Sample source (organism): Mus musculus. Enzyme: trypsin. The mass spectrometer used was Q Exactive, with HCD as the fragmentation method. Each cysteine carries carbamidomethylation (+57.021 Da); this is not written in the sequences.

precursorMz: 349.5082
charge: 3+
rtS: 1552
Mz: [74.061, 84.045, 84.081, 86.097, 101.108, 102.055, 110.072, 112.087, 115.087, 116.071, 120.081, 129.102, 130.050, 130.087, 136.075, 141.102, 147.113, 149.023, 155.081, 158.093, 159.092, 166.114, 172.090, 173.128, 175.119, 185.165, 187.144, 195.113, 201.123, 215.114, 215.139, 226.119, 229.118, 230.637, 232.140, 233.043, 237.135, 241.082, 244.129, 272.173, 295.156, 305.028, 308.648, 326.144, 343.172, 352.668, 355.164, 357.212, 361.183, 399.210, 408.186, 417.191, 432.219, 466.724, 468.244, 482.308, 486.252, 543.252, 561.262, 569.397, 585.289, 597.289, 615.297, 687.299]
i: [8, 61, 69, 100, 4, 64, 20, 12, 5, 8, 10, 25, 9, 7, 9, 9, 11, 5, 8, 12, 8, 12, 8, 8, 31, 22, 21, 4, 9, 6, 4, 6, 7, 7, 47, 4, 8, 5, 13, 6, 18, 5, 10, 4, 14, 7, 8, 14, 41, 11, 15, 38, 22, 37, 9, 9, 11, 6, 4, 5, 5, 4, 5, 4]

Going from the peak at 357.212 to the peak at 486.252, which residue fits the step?
The gap amounts to 129.040; the matching residue is glutamate (E) at residue mass 129.043.

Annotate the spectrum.
175.119 -> y_1, 232.140 -> y_2, 361.183 -> y_3, 432.219 -> y_4, 561.262 -> y_5, 244.129 -> b_2, 357.212 -> b_3, 486.252 -> b_4, 615.297 -> b_5, 158.093 -> y_1-NH3, 215.114 -> y_2-NH3, 343.172 -> y_3-H2O, 172.090 -> y_3-H2O++, 543.252 -> y_5-H2O, 226.119 -> b_2-H2O, 468.244 -> b_4-H2O, 597.289 -> b_5-H2O, 101.108 -> a_1, 84.045 -> imm. E-H2O, 84.081 -> imm. K-NH3, 86.097 -> imm. L/I, 102.055 -> imm. E, 112.087 -> imm. R-NH3

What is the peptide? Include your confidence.
#1 KDLEEAEGR (0.99)